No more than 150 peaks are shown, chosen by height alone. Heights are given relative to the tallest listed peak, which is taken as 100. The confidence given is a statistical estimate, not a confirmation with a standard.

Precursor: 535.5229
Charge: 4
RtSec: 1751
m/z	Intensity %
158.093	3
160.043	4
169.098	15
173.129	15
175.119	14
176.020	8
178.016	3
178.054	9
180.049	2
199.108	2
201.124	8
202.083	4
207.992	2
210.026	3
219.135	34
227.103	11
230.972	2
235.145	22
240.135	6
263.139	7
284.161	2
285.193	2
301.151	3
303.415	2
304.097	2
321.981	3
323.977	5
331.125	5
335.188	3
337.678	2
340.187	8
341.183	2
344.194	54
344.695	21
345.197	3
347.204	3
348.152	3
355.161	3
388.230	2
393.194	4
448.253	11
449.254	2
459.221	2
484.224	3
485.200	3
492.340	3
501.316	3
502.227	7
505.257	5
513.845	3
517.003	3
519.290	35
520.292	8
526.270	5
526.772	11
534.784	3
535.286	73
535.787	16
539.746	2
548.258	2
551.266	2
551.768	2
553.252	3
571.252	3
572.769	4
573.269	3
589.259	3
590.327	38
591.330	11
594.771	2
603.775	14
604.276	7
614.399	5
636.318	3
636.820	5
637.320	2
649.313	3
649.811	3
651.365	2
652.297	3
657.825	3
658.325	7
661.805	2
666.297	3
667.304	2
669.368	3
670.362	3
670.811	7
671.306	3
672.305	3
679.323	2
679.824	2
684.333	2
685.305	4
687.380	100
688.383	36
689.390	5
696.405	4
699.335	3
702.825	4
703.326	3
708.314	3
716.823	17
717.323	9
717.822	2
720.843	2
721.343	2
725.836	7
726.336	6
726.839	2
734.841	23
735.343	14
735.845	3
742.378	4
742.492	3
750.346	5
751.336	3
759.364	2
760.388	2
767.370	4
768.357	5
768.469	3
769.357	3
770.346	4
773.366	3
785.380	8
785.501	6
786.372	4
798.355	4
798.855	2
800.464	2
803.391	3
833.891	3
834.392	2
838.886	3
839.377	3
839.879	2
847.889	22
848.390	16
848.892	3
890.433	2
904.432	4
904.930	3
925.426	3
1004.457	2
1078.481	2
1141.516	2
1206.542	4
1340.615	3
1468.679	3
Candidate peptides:
* VYTGPDHPHHAQQPELISL, strong, 90%
Formula: C96H143N27O29; Mass error: +3.7 ppm; Matched intensity: 20%; Bond coverage: 9 of 18; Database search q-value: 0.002; Source protein: Large ribosomal subunit protein uL13 (rplM, A0A0S4KSJ0); Neutral mass: 2138.062 Da; Stretches of unproven order: V1-Y2, T3-H7, P8-H9, A11-Q12, P14-E15, S18-L19
Peak labels: 219.135 (y2); 734.841 (b13++); 235.145 (a2); 847.889 (b15++); 848.390 (b15++ 13C); 735.343 (b13++ 13C); 340.187 (internal PEL); 201.124 (y2-H2O); 263.139 (b2); 670.811 (b12++); 725.836 (b13-H2O++); 726.336 (b13-H2O++ 13C); 770.346 (b7); 904.432 (b16++); 735.845 (b13++ 13C2); 1340.615 (b12); 838.886 (b15-H2O++); 839.377 (b15-NH3++); 699.335 (internal PHHAQQ); 848.892 (b15++ 13C2); 355.161 (internal QPE); 1468.679 (b13); 904.930 (b16++ 13C); 1141.516 (b10); 839.879 (b15-NH3++ 13C); 726.839 (b13-H2O++ 13C2); 1004.457 (b9); 661.805 (b12-H2O++)

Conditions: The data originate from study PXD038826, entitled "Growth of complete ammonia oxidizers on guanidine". The sample was prepared from Candidatus Nitrospira inopinata. Protease used: trypsin. Fragmentation by HCD; spectra measured on Q Exactive HF.